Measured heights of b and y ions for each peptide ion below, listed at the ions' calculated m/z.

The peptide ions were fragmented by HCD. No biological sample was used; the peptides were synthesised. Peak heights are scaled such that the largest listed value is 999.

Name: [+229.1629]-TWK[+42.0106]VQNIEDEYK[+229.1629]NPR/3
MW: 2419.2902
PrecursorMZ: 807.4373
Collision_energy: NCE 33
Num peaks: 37
175.119 60 y_1
272.172 210 y_2
331.218 240 b_1
344.205 120 b_3 2+
372.240 30 y_4 2+
386.215 80 y_3
393.739 60 b_4 2+
453.772 230 y_5 2+
514.790 60 b_6 2+
517.297 100 b_2
518.293 999 y_6 2+
571.332 90 b_7 2+
575.806 290 y_7 2+
640.328 50 y_8 2+
687.403 400 b_3
696.870 60 y_9 2+
753.891 90 y_10 2+
786.471 370 b_4
817.920 140 y_11 2+
867.455 160 y_12 2+
906.536 40 y_5
914.530 120 b_5
952.507 140 y_13 2+
1018.049 70 b_12 2+
1028.573 150 b_6
1035.578 80 y_6
1045.547 210 y_14 2+
1075.070 110 b_13 2+
1123.597 130 b_14 2+
1141.657 60 b_7
1150.605 80 y_7
1270.699 50 b_8
1279.648 100 y_8
1385.726 140 b_9
1392.732 40 y_9
1506.775 50 y_10
1514.769 20 b_10

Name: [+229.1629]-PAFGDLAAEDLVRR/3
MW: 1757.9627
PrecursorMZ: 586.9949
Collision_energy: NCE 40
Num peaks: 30
175.119 470 y_1
215.648 20 y_3 2+
272.190 360 y_4 2+
329.703 110 y_5 2+
331.220 20 y_2
394.225 20 y_6 2+
398.260 220 b_2
429.743 60 y_7 2+
465.262 50 y_8 2+
521.804 230 y_9 2+
543.373 90 y_4
545.328 100 b_3
602.350 90 b_4
607.828 20 y_11 2+
658.399 50 y_5
681.362 40 y_12 2+
716.881 30 y_13 2+
717.377 999 b_5
787.442 30 y_6
792.933 50 b_13 2+
830.461 210 b_6
858.479 50 y_7
901.498 110 b_7
929.516 30 y_8
972.535 40 b_8
1042.600 30 y_9
1101.578 10 b_9
1214.649 20 y_11
1216.605 60 b_10
1428.757 10 b_12

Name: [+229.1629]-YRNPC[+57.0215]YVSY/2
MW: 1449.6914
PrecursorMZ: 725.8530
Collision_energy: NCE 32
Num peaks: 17
182.081 220 y_1
269.113 350 y_2
368.182 30 y_3
380.719 200 b_4 2+
393.234 50 b_1
460.734 460 b_5 2+
542.266 999 b_6 2+
549.335 100 b_2
591.800 939 b_7 2+
635.316 519 b_8 2+
663.378 220 b_3
788.328 90 y_6
920.461 90 b_5
1058.472 60 y_8
1083.524 300 b_6
1182.593 190 b_7
1269.625 40 b_8

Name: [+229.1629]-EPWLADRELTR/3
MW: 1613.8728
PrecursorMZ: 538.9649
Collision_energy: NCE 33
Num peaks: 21
175.119 490 y_1
276.167 70 y_2
337.701 999 y_5 2+
359.213 470 b_1
389.251 140 y_3
395.214 50 y_6 2+
430.733 30 y_7 2+
456.266 110 b_2
487.275 40 y_8 2+
518.293 260 y_4
549.301 130 b_7 2+
580.315 10 y_9 2+
613.822 160 b_8 2+
628.841 709 y_10 2+
642.345 490 b_3
670.364 120 b_9 2+
674.394 30 y_5
720.888 300 b_10 2+
755.429 110 b_4
826.466 40 b_5
941.493 160 b_6

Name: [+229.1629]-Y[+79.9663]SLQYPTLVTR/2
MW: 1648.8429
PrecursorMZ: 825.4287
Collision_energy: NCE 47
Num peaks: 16
175.119 839 y_1
276.167 230 y_2
295.187 40 y_5 2+
375.235 160 y_3
473.200 619 b_1
488.319 150 y_4
560.232 639 b_2
589.367 40 y_5
673.316 559 b_3
686.420 290 y_6
801.375 999 b_4
849.483 100 y_7
964.438 250 b_5
977.541 60 y_8
1090.625 30 y_9
1177.658 40 y_10

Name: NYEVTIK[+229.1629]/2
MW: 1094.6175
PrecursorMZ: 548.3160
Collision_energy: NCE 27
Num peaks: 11
278.114 609 b_2
345.242 10 y_4 2+
376.276 539 y_1
407.156 599 b_3
489.360 350 y_2
491.295 30 y_6 2+
506.225 110 b_4
590.407 999 y_3
607.272 40 b_5
689.476 480 y_4
818.518 360 y_5

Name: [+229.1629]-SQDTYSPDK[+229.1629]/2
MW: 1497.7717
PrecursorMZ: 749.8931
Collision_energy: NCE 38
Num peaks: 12
317.202 170 b_1
376.276 999 y_1
445.261 120 b_2
560.288 559 b_3
588.355 480 y_3
661.335 210 b_4
675.387 230 y_4
824.399 190 b_5
838.451 80 y_5
911.431 250 b_6
939.498 210 y_6
1123.510 170 b_8

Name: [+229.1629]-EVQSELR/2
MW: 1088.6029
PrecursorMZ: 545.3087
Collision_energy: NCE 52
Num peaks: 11
175.119 999 y_1
288.203 679 y_2
359.213 849 b_1
417.246 40 y_3
458.281 509 b_2
504.278 60 y_4
586.340 480 b_3
632.336 50 y_5
673.372 220 b_4
731.405 120 y_6
802.414 60 b_5

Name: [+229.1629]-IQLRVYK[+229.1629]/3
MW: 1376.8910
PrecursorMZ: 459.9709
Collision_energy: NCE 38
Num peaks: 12
270.173 40 y_2 2+
343.254 460 b_1
370.753 480 b_4 2+
376.276 729 y_1
397.758 60 y_4 2+
420.287 70 b_5 2+
471.313 929 b_2
501.819 100 b_6 2+
518.329 240 y_6 2+
539.339 999 y_2
584.397 240 b_3
638.407 500 y_3

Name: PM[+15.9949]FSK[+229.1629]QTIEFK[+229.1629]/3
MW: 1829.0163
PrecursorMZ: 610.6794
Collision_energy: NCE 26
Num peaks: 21
245.095 430 b_2
376.276 480 y_1
392.164 100 b_3
418.731 280 b_5 2+
479.196 50 b_4
482.760 470 b_6 2+
523.344 470 y_2
533.284 400 b_7 2+
589.826 380 b_8 2+
652.387 999 y_3
654.347 310 b_9 2+
676.421 160 y_7 2+
719.937 330 y_8 2+
727.881 50 b_10 2+
765.471 500 y_4
793.471 969 y_9 2+
836.454 210 b_5
866.518 350 y_5
866.989 140 y_10 2+
964.512 30 b_6
994.577 160 y_6

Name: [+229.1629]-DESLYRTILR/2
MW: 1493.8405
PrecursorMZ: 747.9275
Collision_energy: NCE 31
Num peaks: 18
175.119 470 y_1
288.203 30 y_2
345.197 280 b_1
401.287 30 y_3
474.240 150 b_2
502.335 90 y_4
511.311 160 y_8 2+
547.788 30 b_7 2+
575.833 999 y_9 2+
604.330 30 b_8 2+
660.872 140 b_9 2+
674.356 60 b_4
837.419 40 b_5
993.520 30 b_6
1021.615 100 y_8
1150.658 110 y_9
1207.652 50 b_8
1320.736 240 b_9

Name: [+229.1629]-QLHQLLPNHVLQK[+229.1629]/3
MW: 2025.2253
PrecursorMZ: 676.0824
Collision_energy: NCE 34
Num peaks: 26
304.690 34 b_3 2+
358.229 103 b_1
368.719 792 b_4 2+
376.276 310 y_1
425.261 551 b_5 2+
427.276 172 y_5 2+
471.313 103 b_2
481.803 241 b_6 2+
484.298 34 y_6 2+
504.334 310 y_2
532.824 379 y_7 2+
587.351 69 b_8 2+
589.366 69 y_8 2+
608.372 207 b_3
617.418 999 y_3
655.880 379 b_9 2+
705.414 138 b_10 2+
716.487 379 y_4
736.430 207 b_4
761.956 34 b_11 2+
849.514 276 b_5
853.546 69 y_5
962.598 379 b_6
967.589 34 y_6
1064.641 207 y_7
1173.694 69 b_8